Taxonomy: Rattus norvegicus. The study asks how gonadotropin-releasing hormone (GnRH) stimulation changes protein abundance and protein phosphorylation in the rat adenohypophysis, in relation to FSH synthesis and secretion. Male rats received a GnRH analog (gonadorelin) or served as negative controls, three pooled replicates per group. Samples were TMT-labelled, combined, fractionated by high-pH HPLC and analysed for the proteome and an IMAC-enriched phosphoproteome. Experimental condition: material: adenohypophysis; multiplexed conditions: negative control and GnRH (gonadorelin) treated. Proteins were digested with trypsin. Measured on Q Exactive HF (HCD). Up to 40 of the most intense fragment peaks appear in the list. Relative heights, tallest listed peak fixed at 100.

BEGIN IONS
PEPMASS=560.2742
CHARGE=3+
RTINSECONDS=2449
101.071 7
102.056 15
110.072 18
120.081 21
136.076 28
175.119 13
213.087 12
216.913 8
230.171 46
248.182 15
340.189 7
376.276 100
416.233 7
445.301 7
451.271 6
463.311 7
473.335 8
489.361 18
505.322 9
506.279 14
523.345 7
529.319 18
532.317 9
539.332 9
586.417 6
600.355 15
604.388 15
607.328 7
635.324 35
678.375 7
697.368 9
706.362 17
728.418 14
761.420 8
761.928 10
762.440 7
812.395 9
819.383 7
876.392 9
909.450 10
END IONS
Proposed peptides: {"(+229.16)-FEEAPDYM(+15.99)YLR": "secure"}
Molecular formula: C74[13C]4H112N15[15N]O23S
Theoretical neutral mass: 1677.7911 Da
Error: +5.7 ppm
Intensity explained: 40%
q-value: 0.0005
From protein: Casein kinase I isoform alpha (Csnk1a1, P97633)
Position in protein: 268-278
Taxon: Rattus norvegicus
Order not fixed by the main ion series: F1-E2, D6-M8, Y9-L10
What each peak is:
- 175.119: y1 +R
- 451.271: y3 +YL
- 876.392: y6 +DYM(+15.99)
- 506.279: b2 +(+229.16)-FE
- 635.324: b3 +E
- 706.362: b4 +A
- 697.368: y5-CH4SO
- 812.395: y6-CH4SO
- 909.450: y7-CH4SO
- 607.328: a3
- 102.056: immonium E
- 120.081: immonium F
- 136.076: immonium Y
- 230.171: intact tag